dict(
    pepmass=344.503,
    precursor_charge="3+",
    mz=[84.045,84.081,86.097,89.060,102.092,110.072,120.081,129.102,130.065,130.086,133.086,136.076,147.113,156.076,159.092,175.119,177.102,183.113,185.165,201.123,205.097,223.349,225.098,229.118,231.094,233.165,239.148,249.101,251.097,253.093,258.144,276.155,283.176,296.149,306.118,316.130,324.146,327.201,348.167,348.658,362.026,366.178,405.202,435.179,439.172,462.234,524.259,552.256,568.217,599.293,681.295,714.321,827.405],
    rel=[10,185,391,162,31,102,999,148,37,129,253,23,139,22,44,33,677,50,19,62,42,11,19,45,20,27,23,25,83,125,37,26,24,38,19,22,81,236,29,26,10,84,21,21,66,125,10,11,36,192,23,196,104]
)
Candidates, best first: {"GFLDHWEK": "99%"}
Formula: C49H66N12O13
Monoisotopic mass: 1030.4872 Da
Share of listed intensity explained: 78%
Bond coverage: 6 of 7
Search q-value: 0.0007
Peak assignments: 120.081 F immonium; 177.102 a2; 86.097 L/I immonium; 714.321 y5; 599.293 y4; 84.081 K-NH3 immonium; 129.102 y1-H2O; 147.113 y1; 130.086 y1-NH3; 462.234 y3; 253.093 DH internal; 827.405 y6; 110.072 H immonium; 366.178 LDH internal; 324.146 HW internal; 439.172 DHW internal; 201.123 LD-CO internal; 229.118 LD internal; 159.092 W immonium; 205.097 b2; 296.149 HW-CO internal; 258.144 y2-H2O; 568.217 DHWE internal; 276.155 y2; 348.658 y5-H2O^2+; 316.130 WE internal; 405.202 y6-H2O^2+; 225.098 DH-CO internal; 552.256 b5-H2O; 84.045 E-H2O immonium

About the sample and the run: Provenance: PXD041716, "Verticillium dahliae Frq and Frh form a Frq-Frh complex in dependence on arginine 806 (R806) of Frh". The sample was prepared from Verticillium dahliae JR2. Sample conditions: strain: JR2; material: mycelium; medium: simulated xylem medium; time: 2 days; extract: GFP pull-down eluate. enzyme=trypsin. Measurements were performed with Q Exactive HF as the instrument. Fragment m/z values are singly charged equivalents where a charge could be assigned, and as recorded otherwise.